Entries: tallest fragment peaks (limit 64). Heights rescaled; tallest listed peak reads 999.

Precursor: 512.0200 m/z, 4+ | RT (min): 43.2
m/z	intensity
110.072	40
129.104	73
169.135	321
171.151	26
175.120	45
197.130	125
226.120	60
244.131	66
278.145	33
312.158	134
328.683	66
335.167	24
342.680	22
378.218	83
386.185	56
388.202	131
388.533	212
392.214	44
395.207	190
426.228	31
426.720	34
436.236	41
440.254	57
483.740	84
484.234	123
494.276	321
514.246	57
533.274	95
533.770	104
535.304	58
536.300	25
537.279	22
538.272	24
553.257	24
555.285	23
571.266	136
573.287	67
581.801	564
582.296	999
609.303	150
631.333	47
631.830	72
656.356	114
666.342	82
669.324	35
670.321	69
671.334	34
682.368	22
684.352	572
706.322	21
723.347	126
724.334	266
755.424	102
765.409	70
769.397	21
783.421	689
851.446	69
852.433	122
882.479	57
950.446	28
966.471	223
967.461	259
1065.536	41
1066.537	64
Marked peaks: y1 +R = 175.120, y3 +GY = 395.207, y4 +V = 494.276, y5 +D = 609.303, y6 +N(+0.98) = 724.334, y7 +K = 852.433, y7(2+) = 426.720, y8 +D = 967.461, y8(2+) = 484.234, y9 +V = 1066.537, y9(2+) = 533.770, y10(2+) +P = 582.296, y10(3+) = 388.533, y11(2+) +V = 631.830, b3 +TFH = 386.185, b5 +GA = 514.246, b6 +G = 571.266, b7 +L = 684.352, b7(2+) = 342.680, b8 +V = 783.421, b8(2+) = 392.214, b9 +V = 882.479, y6-H2O = 706.322, y8-NH3 = 950.446, y10-H2O(2+) = 573.287, b6-H2O = 553.257, b7-H2O = 666.342, b8-H2O = 765.409, a7 = 656.356, a8 = 755.424, int(VP-CO) = 169.135, int(VP) = 197.130, int(DK) = 244.131, int(PVD) = 312.158, int(PVDK) = 440.254, int(PVDKN(+0.98)) = 555.285, imm. H = 110.072
Leading candidate: TFHGAGLVVPVDKN(+0.98)DVGYR
Estimated confidence: 0.95
Modified residues: deamidation on N14; Formula: C92H141N25O28; Monoisotopic mass: 2044.0378 Da; Precursor mass error: +6.4 ppm; Share of listed intensity explained: 73%; Source protein: Histone PARylation factor 1 (HPF1, Q9NWY4); Observed mass: 2044.051 Da

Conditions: Source species: Homo sapiens. Enzyme used for proteolysis: trypsin. Precursor fragmentation: HCD.